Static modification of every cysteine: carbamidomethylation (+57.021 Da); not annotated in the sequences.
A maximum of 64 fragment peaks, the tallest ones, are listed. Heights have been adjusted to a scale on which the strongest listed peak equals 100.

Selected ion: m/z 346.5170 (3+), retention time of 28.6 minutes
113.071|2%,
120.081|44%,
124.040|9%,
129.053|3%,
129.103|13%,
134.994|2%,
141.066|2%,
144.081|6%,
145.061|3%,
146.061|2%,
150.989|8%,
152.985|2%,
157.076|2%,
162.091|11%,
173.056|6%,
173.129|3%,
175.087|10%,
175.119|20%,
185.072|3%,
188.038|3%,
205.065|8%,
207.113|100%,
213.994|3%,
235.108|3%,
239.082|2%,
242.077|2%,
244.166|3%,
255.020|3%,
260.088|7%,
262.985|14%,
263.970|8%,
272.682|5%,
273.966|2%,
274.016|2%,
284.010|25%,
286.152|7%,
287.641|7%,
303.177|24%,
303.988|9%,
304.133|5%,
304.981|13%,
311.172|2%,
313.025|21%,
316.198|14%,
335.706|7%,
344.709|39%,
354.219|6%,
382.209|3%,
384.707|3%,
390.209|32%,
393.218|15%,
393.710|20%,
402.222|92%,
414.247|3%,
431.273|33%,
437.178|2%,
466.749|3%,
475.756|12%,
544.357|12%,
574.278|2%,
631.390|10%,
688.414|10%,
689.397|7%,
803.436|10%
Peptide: SFN(deam)GSLKNVA
Probability correct: 80%
Annotation:
F immonium	120.081
internal GS	145.061
internal N(deam)G	173.056
a2	207.113
b2	235.108
y5 2+	272.682
y6 2+	316.198
y7-H2O 2+	335.706
y7 2+	344.709
y8-H2O 2+	393.218
y8-NH3 2+	393.710
y8 2+	402.222
y4-NH3	414.247
y4	431.273
y9-H2O 2+	466.749
y9 2+	475.756
y5	544.357
y6	631.390
y7	688.414
y8	803.436

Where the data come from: The sample material stems from Homo sapiens. Fragmentation method: HCD.